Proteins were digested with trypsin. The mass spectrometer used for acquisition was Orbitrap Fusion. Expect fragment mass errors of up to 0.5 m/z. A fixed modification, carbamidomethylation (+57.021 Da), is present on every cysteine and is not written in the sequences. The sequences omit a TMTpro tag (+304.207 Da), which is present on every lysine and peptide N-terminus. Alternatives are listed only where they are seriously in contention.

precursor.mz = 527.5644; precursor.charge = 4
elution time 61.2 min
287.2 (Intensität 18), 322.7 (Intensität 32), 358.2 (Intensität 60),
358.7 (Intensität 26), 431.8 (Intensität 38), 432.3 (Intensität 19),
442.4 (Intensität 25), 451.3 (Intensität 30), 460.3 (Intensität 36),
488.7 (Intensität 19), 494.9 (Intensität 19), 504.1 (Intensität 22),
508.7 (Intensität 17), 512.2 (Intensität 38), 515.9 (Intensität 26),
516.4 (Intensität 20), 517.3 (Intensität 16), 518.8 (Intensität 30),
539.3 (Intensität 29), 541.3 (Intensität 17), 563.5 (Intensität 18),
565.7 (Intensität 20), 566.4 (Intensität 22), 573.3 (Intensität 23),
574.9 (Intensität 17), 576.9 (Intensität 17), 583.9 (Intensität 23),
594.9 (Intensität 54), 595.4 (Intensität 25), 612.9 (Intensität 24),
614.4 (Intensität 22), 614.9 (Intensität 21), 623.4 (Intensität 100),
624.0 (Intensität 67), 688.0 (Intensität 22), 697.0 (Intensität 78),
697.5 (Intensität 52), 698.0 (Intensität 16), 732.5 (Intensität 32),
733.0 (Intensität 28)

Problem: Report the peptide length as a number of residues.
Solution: 11 residues long.

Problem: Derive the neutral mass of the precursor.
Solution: (m/z − 1.00728) × 4 = 2106.228 Da.

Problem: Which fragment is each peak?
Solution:
- 451.3: y1
- 594.9: y5 2+
- 623.4: y6 2+
- 697.0: y7 2+
- 732.5: y8 2+
- 573.3: b2
- 287.2: b2 2+
- 322.7: b3 2+
- 358.2: b4 2+
- 431.8: b5 2+
- 460.3: b6 2+
- 539.3: b8 2+
- 612.9: b9 2+
- 488.7: b7 2+ or y8 3+

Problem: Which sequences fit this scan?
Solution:
- MHAAFGGTFKK - secure